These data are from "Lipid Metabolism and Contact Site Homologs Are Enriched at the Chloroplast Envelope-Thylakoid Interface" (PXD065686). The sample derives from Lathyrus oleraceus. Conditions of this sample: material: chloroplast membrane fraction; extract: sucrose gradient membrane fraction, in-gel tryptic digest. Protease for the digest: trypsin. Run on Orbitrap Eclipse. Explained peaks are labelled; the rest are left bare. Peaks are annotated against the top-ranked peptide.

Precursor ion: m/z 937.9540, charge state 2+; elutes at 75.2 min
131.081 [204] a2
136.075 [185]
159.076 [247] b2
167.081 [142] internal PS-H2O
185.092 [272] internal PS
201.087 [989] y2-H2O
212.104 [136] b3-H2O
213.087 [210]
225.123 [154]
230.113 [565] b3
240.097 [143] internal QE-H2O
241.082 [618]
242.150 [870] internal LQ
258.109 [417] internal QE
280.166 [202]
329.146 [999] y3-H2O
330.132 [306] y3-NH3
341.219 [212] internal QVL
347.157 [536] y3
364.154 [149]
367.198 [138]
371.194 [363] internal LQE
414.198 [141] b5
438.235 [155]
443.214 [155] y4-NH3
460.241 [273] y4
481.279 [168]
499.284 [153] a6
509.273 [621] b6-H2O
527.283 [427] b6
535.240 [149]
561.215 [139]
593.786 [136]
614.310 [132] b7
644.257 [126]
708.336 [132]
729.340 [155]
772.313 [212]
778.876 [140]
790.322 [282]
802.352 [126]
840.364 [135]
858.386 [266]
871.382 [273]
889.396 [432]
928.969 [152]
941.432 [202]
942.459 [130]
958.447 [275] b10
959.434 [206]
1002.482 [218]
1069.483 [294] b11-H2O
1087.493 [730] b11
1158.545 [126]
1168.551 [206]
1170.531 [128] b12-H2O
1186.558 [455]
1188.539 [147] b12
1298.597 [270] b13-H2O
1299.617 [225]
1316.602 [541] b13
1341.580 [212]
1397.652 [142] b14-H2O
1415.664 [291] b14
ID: SAAPSISTNEETQVLQEA (confidence 0.99)
Modifications: none
Molecular formula: C77H127N21O33
Theoretical neutral mass: 1873.8905 Da
Error: +1.6 ppm
Matched intensity: 62%
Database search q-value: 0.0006
Protein: Zeaxanthin epoxidase, chloroplastic (KIW84_042651, A0A9D4XFT2)
Species: Pisum sativum
Observed mass: 1873.893 Da